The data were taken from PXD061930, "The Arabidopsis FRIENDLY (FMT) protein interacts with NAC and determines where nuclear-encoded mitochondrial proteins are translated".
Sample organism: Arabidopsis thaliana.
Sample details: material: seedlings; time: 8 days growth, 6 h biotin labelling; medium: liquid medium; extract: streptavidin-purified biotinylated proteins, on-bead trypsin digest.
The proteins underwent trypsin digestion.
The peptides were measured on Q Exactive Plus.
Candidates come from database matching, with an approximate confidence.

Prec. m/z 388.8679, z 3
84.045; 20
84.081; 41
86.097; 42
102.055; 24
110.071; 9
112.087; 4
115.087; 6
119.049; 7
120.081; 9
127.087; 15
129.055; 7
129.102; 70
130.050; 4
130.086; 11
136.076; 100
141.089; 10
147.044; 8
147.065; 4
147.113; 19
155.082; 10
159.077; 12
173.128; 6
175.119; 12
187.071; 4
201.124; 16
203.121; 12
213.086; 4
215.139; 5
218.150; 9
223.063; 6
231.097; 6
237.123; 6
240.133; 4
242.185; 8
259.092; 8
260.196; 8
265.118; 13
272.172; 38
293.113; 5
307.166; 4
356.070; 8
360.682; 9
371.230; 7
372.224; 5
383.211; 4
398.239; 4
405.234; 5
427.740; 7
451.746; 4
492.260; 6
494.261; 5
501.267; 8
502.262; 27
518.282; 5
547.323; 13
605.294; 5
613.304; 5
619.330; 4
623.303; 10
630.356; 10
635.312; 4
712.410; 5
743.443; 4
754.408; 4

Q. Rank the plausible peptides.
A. YEELKTEPR
Reliability: high, 99%

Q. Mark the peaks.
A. 175.119 y1; 272.172 y2; 502.262 y4; 630.356 y5; 743.443 y6; 372.224 y6++; 501.267 y8++; 293.113 b2; 307.166 y5-NH3++; 427.740 y7-H2O++; 492.260 y8-H2O++; 265.118 a2; 371.230 int. ELK; 84.045 immonium E-H2O; 84.081 immonium K-NH3; 86.097 immonium L/I; 102.055 immonium E; 112.087 immonium R-NH3; 136.076 immonium Y

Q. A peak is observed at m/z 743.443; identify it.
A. Ion y6 is the peak at m/z 743.443: the last 6 residues (LKTEPR), charge 1+.

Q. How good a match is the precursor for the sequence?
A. Error -0.3 ppm vs. calculated m/z 388.8680.